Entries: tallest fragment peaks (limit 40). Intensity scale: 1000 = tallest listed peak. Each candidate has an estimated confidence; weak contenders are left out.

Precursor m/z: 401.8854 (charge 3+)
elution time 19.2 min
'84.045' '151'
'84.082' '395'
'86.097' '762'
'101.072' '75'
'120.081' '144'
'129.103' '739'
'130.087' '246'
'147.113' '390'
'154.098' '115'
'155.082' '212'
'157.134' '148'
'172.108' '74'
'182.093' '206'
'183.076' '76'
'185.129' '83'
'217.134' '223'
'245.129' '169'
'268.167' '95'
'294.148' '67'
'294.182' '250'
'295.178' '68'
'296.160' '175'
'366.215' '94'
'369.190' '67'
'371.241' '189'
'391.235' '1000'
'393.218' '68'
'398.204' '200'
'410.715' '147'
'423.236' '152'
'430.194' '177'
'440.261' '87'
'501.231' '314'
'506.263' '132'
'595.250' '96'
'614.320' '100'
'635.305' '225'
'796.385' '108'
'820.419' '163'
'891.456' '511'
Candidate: QALAGKEDPFK
Confidence: confident, 99%
Mods: none
Formula: C54H86N14O17
Mass error: +4.0 ppm
Matched intensity: 84%
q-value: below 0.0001
Source protein: Metallo-beta-lactamase domain-containing protein (SMACR_08785, A0A8S8ZPD6)
Precursor neutral mass: 1202.634 Da
Order not shown by the fragments: Q1-L3, G5-K6
Identified fragments:
ion	m/z
immonium E-H2O	84.045
immonium K-NH3	84.082
immonium L/I	86.097
a1	101.072
immonium F	120.081
y1-H2O	129.103
y1-NH3	130.087
y1	147.113
AL-CO internal	157.134
a2	172.108
b2-H2O	182.093
b2-NH3	183.076
AL internal	185.129
PF-CO internal	217.134
PF internal	245.129
y2	294.182
b3-H2O	295.178
b3-NH3	296.160
b4-H2O	366.215
y3	391.235
b8-H2O^2+	398.204
y7^2+	410.715
b5-H2O	423.236
GKED internal	430.194
y4	506.263
y5	635.305
b8-NH3	796.385
y7	820.419
y8	891.456

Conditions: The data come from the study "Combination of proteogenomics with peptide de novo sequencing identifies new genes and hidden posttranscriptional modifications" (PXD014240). Sample from Sordaria macrospora. Conditions of this sample: strain: R19027 (wild type); genotype: wild type; genome: PRJNA391581; material: mycelium; time: 7 days; medium: BMM liquid medium; method: trypsin digestion, pH 8. Digestion was done with trypsin.